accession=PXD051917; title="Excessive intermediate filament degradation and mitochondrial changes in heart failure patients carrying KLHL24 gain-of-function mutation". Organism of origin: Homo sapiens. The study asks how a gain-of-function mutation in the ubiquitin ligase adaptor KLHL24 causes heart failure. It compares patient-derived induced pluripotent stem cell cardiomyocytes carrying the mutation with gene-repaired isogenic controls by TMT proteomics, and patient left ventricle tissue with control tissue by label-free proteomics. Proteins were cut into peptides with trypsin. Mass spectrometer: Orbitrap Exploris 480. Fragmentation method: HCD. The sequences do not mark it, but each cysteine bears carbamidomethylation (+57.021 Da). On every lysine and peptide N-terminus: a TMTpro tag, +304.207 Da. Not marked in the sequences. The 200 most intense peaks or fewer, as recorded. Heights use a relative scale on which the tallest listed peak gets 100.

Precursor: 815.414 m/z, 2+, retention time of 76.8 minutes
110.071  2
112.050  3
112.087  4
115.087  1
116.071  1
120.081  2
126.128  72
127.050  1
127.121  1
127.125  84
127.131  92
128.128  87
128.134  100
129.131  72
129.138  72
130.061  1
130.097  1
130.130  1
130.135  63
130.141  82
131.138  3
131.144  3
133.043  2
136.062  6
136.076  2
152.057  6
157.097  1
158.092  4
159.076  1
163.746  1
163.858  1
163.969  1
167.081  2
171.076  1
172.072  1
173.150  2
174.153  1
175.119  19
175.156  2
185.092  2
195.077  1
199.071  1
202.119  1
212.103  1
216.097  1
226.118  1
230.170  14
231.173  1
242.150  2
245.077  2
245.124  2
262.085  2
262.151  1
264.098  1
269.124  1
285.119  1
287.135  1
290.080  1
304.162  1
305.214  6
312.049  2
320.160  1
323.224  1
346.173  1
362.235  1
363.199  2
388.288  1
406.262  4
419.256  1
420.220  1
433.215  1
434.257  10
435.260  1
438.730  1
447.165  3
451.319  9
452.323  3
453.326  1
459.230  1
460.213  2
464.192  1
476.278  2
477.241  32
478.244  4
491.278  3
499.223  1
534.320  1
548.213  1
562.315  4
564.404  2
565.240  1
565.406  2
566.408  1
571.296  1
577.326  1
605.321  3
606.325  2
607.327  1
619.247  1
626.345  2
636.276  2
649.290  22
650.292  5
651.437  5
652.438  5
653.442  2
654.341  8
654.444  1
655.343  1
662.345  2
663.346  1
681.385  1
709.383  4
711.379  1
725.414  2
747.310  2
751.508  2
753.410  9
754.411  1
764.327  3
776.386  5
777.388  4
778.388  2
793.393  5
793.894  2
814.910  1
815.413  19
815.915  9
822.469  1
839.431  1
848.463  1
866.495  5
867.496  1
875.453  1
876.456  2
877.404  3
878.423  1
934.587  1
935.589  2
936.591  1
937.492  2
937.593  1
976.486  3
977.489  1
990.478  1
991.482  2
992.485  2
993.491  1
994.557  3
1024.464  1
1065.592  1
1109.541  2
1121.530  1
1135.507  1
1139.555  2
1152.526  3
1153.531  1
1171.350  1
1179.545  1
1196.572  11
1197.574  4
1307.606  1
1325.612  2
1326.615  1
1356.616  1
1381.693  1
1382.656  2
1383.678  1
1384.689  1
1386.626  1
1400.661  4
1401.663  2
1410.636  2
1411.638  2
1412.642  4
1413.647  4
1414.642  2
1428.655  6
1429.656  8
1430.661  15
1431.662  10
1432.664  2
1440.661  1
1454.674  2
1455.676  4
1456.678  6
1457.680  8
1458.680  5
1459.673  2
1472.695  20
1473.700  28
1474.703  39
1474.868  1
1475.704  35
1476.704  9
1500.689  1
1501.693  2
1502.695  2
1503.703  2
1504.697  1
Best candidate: EGYVLQATCER
Conf.: almost certain
Other contenders: -
Molecular formula: C63[13C]7H113N17[15N]2O23S
Share of listed intensity explained: 64%
Source protein: Myosin phosphatase Rho-interacting protein (MPRIP, Q6WCQ1)
Organism: Homo sapiens
Measured neutral mass: 1628.813 Da
Residues the ladder does not order: none
Assigned peaks: 112.087: imm R-NH3, 126.128: reporter, 127.121: reporter, 127.125: reporter, 127.131: reporter, 128.128: reporter, 128.134: reporter, 129.131: reporter, 129.138: reporter, 130.130: reporter, 130.135: reporter, 130.141: reporter, 131.138: reporter, 131.144: reporter, 133.043: imm C(cam), 136.076: imm Y, 158.092: y1-NH3, 175.119: y1, 287.135: y2-NH3, 304.162: y2, 305.214: intact tag, 320.160: internal-GYV, 406.262: a1, 434.257: b1, 435.260: b1+i, 447.165: y3-NH3, 464.192: y3, 491.278: b2, 548.213: y4-NH3, 565.240: y4, 619.247: y5-NH3, 626.345: a3, 636.276: y5, 654.341: b3, 655.343: b3+i, 725.414: a4, 747.310: y6-NH3, 753.410: b4, 754.411: b4+i, 815.413: precursor²⁺, 815.915: precursor²⁺+i, 866.495: b5, 867.496: b5+i, 976.486: y8, 977.489: y8+i, 994.557: b6, 1065.592: b7, 1121.530: y9-H2O, 1139.555: y9, 1179.545: y10-NH3, 1196.572: y10, 1197.574: y10+i